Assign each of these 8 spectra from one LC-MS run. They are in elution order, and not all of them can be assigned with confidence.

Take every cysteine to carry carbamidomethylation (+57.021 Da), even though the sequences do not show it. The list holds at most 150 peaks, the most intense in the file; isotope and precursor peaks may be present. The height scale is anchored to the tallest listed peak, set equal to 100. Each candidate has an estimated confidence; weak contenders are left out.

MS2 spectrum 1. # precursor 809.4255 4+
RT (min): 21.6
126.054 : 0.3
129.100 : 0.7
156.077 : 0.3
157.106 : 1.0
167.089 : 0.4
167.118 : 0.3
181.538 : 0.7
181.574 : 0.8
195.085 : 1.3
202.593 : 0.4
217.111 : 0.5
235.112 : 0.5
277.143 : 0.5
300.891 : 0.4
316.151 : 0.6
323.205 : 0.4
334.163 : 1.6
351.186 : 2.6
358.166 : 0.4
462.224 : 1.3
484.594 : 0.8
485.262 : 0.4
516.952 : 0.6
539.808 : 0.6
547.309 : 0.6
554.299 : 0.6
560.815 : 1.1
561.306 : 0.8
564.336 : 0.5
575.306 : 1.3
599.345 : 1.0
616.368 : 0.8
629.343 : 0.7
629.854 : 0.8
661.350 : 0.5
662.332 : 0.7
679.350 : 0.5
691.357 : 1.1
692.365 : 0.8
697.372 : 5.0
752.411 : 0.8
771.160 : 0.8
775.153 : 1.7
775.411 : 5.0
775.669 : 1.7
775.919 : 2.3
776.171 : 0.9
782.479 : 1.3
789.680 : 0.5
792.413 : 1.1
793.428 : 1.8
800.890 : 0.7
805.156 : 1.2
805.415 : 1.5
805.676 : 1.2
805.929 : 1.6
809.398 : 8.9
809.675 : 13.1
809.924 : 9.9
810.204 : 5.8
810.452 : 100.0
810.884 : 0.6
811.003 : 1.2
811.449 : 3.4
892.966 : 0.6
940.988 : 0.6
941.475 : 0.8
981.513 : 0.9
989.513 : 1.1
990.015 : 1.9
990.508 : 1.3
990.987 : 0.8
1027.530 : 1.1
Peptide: no confident match

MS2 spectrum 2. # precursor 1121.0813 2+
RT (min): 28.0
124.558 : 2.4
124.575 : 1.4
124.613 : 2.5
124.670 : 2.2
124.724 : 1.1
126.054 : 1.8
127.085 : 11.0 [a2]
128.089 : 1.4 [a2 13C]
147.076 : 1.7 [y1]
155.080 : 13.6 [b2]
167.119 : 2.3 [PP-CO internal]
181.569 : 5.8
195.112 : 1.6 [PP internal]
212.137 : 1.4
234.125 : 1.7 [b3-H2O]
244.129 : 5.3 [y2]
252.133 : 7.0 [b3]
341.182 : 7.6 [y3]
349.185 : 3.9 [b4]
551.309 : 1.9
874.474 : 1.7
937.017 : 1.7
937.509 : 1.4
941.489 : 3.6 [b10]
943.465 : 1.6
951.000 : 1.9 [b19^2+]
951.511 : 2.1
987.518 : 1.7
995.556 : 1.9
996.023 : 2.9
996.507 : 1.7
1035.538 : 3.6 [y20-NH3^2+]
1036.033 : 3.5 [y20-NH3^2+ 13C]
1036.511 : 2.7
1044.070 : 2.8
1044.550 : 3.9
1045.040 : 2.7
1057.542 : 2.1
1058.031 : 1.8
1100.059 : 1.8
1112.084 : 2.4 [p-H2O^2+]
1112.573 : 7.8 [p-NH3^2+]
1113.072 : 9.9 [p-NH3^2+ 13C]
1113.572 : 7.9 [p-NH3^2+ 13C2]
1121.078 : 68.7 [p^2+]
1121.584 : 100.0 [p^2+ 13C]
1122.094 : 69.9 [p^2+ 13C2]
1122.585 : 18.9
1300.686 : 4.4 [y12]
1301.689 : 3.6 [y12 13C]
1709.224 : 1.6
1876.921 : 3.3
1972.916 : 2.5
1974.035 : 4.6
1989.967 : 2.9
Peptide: GPPPPPQGGRPPRPAQGQQPPQ, 0.90
Monoisotopic mass: 2240.1563 Da
Protein: Basic salivary proline-rich protein 4 (PRB4, P10163)
Position in protein: 289-310

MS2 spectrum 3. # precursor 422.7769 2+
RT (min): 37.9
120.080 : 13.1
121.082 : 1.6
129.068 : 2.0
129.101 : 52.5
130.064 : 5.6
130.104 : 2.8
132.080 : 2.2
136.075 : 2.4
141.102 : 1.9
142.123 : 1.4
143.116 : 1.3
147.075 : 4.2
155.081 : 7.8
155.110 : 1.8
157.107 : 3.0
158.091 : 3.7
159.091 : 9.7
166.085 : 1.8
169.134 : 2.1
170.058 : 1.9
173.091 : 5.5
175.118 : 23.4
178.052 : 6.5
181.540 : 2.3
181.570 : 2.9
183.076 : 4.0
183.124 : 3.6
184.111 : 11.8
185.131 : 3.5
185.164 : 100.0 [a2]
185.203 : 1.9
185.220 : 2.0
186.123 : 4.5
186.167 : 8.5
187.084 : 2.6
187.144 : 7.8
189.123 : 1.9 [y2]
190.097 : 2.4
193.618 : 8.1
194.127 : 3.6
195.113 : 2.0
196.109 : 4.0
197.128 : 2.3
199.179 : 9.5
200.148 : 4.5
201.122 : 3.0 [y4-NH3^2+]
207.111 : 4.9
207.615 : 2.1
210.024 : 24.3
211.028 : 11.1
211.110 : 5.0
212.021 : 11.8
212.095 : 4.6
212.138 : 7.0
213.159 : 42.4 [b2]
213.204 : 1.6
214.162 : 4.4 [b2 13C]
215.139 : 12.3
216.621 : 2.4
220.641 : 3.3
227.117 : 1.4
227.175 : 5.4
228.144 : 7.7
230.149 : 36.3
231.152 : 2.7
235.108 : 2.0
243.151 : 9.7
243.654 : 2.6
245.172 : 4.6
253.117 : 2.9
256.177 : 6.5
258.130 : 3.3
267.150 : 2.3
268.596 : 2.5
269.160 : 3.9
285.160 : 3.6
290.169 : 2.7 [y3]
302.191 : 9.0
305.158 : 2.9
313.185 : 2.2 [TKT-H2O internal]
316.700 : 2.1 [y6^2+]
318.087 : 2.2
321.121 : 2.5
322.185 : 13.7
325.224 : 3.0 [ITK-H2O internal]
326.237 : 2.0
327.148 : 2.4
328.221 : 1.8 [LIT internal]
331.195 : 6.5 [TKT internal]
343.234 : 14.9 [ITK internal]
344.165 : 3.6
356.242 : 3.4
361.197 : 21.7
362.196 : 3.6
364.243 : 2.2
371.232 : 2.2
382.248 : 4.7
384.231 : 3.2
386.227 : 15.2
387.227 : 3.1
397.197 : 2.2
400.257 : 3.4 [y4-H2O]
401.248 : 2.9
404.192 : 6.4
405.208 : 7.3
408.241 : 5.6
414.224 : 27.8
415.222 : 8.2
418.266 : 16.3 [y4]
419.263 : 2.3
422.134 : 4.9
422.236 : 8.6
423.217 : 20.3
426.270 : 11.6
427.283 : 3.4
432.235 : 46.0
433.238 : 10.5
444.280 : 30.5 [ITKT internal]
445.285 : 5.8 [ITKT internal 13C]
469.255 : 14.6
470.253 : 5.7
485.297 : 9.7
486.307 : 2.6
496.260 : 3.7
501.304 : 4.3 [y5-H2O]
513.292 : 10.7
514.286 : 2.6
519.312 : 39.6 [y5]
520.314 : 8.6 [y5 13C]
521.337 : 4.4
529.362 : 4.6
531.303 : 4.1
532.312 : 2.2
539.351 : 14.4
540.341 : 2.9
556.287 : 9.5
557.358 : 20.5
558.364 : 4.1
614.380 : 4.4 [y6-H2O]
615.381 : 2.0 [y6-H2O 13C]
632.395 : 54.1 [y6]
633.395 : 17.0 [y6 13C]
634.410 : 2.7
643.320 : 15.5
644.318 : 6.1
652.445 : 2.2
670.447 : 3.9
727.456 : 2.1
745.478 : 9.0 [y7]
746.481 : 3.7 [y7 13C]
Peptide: VLITKTLG, 0.95
Monoisotopic mass: 843.5430 Da
Protein: Secretoglobin family 1D member 1 (SCGB1D1, O95968)
Position in protein: 75-82

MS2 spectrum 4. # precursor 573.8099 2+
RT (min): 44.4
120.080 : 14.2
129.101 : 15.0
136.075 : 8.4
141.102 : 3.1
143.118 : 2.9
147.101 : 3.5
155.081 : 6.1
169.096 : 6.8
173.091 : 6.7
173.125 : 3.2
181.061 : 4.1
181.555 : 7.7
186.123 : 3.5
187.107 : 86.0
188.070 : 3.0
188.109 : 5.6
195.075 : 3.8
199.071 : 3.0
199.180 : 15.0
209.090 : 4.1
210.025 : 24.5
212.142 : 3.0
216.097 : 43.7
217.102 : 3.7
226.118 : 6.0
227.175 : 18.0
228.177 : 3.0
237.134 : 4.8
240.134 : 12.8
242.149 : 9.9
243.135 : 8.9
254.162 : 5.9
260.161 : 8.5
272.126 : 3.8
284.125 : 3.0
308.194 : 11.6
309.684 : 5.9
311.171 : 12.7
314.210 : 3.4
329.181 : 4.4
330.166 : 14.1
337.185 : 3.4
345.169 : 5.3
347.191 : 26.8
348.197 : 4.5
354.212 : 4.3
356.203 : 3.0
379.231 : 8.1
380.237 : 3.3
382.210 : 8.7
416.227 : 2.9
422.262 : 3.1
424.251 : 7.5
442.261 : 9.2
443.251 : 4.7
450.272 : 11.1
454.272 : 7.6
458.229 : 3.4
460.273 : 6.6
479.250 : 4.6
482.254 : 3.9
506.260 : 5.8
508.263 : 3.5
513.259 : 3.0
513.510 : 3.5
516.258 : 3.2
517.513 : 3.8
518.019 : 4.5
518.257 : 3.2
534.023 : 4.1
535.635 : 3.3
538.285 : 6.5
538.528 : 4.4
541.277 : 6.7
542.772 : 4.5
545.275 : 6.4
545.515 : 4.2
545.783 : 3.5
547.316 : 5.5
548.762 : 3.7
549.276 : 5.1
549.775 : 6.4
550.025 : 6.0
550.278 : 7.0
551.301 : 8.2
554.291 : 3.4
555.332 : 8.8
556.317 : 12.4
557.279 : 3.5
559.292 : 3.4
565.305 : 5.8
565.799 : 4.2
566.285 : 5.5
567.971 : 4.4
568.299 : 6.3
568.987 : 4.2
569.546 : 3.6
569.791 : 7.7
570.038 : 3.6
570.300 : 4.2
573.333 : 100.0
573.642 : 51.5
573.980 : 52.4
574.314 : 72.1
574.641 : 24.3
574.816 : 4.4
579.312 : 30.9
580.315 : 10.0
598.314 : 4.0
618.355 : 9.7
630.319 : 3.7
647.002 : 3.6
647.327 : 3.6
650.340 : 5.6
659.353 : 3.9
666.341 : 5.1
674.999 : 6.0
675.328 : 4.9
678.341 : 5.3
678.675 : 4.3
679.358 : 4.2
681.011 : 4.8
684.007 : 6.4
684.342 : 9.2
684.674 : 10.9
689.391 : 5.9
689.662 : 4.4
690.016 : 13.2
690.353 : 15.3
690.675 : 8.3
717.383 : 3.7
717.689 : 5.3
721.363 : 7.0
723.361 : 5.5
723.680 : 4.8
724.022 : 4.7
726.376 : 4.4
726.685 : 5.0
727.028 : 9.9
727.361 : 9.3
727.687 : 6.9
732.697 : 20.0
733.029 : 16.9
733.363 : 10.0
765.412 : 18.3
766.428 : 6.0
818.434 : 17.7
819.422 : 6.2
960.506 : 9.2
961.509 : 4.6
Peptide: none found

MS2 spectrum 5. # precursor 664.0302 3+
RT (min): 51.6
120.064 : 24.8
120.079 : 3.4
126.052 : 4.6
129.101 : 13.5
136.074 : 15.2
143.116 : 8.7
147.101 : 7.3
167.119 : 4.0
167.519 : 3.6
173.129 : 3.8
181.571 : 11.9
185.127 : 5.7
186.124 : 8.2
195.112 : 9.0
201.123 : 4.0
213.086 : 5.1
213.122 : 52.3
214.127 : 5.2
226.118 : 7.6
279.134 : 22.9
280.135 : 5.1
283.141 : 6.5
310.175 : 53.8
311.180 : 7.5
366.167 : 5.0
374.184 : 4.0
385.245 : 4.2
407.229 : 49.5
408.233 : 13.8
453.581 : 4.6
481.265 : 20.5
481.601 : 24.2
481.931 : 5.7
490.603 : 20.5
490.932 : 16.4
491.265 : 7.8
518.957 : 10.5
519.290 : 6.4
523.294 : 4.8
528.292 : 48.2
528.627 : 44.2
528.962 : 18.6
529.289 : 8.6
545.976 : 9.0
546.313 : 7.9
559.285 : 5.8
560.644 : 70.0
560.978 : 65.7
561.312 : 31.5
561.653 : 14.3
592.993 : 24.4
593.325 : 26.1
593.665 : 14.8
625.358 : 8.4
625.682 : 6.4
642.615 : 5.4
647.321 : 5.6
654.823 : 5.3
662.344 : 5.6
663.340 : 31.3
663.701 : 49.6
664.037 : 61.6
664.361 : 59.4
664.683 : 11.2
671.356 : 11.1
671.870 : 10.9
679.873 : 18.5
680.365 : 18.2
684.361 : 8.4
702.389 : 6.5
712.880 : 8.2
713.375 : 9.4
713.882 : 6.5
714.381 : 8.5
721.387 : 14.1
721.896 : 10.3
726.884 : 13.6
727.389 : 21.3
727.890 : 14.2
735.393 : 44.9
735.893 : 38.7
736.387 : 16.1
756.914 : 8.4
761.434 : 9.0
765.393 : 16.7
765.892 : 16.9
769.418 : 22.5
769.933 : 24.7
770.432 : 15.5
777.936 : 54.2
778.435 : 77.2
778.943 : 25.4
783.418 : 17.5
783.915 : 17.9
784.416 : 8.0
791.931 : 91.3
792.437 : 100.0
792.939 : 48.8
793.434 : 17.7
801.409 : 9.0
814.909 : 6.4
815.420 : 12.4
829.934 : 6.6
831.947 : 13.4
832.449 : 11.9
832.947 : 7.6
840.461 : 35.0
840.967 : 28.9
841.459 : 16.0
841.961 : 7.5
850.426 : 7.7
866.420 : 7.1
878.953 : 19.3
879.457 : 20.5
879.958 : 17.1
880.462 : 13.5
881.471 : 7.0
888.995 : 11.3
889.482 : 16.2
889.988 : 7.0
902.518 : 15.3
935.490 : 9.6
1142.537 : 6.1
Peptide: unidentified

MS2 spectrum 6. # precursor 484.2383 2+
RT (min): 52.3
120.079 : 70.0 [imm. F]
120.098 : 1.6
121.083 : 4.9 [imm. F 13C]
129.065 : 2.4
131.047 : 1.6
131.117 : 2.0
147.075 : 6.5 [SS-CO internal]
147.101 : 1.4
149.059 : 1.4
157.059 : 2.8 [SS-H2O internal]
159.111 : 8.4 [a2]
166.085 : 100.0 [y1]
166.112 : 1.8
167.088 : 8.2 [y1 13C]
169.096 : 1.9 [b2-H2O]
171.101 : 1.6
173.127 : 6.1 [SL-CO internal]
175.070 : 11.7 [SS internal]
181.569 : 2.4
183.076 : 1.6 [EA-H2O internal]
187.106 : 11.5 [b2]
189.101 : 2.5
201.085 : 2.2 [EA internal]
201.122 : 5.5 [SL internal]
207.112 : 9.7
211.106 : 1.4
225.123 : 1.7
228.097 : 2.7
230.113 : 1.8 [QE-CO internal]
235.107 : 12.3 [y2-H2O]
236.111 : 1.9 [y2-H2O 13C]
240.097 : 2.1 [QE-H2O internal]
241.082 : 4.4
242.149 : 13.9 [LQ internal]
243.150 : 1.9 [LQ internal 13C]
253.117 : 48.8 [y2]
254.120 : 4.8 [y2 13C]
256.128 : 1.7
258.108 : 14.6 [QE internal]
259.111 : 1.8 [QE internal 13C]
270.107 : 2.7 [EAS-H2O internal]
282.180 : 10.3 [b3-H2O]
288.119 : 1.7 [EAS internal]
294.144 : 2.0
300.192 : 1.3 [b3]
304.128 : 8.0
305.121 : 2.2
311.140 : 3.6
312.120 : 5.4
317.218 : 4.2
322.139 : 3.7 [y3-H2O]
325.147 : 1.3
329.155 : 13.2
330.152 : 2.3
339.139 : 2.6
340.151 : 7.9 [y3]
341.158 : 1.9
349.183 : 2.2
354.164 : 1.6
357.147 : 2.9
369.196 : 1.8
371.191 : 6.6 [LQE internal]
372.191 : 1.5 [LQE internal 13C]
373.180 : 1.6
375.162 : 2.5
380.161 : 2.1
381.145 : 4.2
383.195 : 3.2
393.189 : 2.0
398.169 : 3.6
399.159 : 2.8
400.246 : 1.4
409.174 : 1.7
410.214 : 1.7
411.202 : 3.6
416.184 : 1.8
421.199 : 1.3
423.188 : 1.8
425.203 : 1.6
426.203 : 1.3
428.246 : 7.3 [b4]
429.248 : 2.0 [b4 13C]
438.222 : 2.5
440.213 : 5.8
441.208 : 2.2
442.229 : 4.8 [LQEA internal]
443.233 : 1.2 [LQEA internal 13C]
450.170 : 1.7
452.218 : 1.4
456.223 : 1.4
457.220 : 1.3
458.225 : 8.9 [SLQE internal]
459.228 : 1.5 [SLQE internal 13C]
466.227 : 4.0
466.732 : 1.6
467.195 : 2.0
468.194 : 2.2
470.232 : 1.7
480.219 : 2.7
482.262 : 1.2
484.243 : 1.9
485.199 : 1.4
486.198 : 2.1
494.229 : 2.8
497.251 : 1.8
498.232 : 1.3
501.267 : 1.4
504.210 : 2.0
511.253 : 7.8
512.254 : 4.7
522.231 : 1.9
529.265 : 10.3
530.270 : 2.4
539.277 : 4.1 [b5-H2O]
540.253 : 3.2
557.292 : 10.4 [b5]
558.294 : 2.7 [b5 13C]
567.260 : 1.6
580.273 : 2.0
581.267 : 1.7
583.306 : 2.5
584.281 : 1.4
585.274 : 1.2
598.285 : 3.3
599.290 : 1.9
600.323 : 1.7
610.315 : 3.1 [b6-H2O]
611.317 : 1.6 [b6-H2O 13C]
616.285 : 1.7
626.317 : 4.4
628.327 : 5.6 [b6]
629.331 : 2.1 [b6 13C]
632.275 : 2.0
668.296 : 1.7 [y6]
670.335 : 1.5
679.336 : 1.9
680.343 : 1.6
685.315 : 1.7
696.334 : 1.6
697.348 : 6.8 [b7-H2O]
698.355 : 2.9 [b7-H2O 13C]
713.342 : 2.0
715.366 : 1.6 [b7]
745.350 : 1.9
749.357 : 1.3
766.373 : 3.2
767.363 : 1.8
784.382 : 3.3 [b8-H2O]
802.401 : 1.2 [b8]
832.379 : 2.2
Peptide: VSLQEASSF, 0.99
Monoisotopic mass: 966.4658 Da
Protein: Proline-rich protein 4 (PRR4, Q16378)
Position in protein: 110-118

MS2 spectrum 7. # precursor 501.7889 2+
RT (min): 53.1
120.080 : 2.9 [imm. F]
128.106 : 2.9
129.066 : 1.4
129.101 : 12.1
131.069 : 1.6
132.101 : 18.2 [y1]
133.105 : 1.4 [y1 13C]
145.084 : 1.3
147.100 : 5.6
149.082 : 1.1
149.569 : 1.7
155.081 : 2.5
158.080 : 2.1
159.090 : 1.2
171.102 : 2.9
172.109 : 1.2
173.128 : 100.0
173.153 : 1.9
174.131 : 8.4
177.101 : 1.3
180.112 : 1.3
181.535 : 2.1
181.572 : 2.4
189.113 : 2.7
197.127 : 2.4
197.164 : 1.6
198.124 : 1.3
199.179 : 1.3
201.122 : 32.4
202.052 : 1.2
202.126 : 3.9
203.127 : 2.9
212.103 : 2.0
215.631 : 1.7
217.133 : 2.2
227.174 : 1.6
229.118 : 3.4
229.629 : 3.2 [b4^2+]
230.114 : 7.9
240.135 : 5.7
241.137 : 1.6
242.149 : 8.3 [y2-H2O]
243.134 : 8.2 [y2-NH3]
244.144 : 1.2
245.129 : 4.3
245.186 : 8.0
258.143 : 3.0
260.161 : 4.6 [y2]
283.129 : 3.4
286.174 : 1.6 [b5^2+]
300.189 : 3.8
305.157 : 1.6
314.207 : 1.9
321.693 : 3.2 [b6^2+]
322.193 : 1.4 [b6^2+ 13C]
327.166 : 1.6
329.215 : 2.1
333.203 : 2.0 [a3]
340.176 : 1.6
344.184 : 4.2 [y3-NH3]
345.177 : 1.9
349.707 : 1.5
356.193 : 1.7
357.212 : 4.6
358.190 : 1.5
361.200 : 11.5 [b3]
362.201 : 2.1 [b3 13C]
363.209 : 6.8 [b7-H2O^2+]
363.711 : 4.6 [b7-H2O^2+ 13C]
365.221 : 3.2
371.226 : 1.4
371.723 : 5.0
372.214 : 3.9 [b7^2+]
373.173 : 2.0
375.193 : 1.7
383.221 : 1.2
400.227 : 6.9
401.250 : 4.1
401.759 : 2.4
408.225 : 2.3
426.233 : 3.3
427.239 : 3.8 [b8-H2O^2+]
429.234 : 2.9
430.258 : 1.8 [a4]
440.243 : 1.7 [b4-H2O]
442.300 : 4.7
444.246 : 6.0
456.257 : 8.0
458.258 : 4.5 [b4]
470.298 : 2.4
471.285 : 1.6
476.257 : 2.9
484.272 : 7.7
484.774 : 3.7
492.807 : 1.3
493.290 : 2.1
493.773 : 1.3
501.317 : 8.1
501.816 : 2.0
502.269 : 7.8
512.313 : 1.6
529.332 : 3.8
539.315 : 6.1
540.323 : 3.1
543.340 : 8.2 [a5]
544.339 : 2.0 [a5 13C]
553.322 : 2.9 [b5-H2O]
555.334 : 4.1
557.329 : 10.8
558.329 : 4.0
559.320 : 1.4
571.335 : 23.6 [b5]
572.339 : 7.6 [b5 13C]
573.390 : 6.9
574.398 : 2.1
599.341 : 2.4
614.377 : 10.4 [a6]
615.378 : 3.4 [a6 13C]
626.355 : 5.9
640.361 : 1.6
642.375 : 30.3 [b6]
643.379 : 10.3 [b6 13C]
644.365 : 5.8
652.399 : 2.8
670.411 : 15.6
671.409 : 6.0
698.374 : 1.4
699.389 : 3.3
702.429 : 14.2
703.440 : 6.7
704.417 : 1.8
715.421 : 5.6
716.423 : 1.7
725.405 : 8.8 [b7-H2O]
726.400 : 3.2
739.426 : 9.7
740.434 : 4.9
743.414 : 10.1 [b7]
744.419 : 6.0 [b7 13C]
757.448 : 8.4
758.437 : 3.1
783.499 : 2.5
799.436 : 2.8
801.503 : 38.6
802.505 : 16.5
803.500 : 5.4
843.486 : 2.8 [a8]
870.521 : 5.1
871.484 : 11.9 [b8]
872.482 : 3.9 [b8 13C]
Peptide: RGFPLATQL, 0.90
Monoisotopic mass: 1001.5658 Da
Protein: Proline-rich protein 27 (PRR27, Q6MZM9)
Position in protein: 91-99

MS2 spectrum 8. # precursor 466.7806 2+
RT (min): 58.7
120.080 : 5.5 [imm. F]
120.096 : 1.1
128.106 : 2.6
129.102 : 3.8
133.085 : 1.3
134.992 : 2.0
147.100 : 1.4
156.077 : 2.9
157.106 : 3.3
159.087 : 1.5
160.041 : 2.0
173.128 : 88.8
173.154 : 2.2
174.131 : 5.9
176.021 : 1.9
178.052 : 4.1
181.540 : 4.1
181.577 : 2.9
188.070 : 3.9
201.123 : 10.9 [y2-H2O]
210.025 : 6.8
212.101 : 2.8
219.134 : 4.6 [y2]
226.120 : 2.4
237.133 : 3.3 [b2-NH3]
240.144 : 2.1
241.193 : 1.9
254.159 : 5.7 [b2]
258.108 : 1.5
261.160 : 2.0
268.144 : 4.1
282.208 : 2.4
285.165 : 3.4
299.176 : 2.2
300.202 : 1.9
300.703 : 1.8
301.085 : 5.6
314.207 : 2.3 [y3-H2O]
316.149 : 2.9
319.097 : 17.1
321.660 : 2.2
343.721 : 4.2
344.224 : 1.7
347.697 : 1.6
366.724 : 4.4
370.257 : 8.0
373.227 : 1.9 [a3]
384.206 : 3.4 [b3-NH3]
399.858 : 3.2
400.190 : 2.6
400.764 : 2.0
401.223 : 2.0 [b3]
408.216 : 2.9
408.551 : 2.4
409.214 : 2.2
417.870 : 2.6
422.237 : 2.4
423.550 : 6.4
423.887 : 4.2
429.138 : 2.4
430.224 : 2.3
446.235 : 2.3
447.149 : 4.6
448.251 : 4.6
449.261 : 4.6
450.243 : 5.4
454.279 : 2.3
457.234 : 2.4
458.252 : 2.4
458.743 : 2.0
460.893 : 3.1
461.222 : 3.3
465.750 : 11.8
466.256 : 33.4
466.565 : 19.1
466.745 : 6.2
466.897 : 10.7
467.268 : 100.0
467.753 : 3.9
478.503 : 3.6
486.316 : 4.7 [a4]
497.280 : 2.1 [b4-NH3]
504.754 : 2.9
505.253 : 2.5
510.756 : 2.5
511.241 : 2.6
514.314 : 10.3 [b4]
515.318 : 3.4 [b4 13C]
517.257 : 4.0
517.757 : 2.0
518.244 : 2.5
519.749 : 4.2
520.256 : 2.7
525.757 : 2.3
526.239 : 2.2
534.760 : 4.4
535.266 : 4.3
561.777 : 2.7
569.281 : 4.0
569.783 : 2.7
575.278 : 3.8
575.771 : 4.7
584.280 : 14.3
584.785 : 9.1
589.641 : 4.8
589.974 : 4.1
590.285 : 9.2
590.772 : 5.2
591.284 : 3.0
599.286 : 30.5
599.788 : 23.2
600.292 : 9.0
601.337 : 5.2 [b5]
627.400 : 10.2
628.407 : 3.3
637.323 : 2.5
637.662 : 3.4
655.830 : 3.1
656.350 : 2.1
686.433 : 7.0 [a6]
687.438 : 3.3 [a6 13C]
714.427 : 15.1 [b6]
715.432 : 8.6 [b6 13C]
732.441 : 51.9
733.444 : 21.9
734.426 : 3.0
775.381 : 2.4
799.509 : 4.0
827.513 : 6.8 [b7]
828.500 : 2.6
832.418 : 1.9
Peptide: RPFLSIIS, 0.75

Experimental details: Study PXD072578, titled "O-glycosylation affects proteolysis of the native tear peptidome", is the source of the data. Organism of origin: Homo sapiens. Recorded for this sample: material: tear fluid; extract: endogenous peptides (10 kDa filtrate). The peptides were not produced by a protease digestion step. Acquisition details: instrument Orbitrap Eclipse, fragmentation HCD.